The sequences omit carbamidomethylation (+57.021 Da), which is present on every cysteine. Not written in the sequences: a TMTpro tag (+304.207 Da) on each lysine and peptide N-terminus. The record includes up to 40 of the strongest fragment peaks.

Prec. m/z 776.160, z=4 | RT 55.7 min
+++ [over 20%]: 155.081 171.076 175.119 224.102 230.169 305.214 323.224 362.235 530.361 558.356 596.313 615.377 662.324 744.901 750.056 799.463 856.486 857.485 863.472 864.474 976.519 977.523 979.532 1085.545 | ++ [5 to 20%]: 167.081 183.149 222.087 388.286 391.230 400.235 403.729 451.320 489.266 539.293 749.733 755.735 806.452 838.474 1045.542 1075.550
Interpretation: GPVGPSGP[Oxidation]P[Oxidation]GKDGTSGHP[Oxidation]GPIGPP[Oxidation]GPR [30%]; alternatively something unlisted [70%]
Precursor neutral mass: 3100.611 Da
Fragment assignments:
- 175.119: y1
- 539.293: y5
- 596.313: y6
- 806.452: y8
- 403.729: y8++
- 863.472: y9
- 976.519: y10
- 362.235: b1
- 558.356: b3
- 615.377: b4
- 799.463: b6
- 856.486: b7
- 838.474: b7-H2O
- 530.361: a3
- 155.081: internal-GP
- 171.076: internal-GP[Oxidation]
- 305.214: intact tag
- 857.485: b7 isotope
- 977.523: y10 isotope

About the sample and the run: organism=Homo sapiens. Cleaved with trypsin. For these measurements the instrument was Orbitrap Exploris 480 and fragmentation was done by HCD.